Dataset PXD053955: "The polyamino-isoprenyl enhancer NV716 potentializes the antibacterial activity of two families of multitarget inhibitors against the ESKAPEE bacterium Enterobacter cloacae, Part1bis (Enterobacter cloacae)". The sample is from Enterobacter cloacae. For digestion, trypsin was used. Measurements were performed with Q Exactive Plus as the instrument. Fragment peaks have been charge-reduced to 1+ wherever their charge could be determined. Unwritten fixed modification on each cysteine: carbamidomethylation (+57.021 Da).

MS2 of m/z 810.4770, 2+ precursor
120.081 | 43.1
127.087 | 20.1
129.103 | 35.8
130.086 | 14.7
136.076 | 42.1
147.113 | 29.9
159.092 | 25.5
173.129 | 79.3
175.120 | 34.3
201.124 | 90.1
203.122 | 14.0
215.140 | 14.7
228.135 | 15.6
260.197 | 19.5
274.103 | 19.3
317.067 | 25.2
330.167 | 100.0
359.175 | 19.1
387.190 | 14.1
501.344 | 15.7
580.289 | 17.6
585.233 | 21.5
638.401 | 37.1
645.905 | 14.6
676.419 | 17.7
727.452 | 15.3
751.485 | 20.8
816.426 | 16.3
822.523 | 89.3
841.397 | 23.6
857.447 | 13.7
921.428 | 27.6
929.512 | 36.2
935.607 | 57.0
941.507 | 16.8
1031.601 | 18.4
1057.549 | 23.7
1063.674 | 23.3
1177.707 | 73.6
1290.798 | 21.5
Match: SLEINQIALHQLIK [99%]
Calculated mass: 1618.9406 Da; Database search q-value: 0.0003; Observed mass: 1618.939 Da; Residues whose order the peaks leave open: S1-L2, Q11-L12
Fragment matches:
129.103 y1-H2O
130.086 y1-NH3
147.113 y1
173.129 a2
201.124 b2
228.135 internal-IN
260.197 y2
330.167 b3
501.344 y4
638.401 y5
645.905 y11++
751.485 y6
822.523 y7
935.607 y8
1063.674 y9
1177.707 y10
1290.798 y11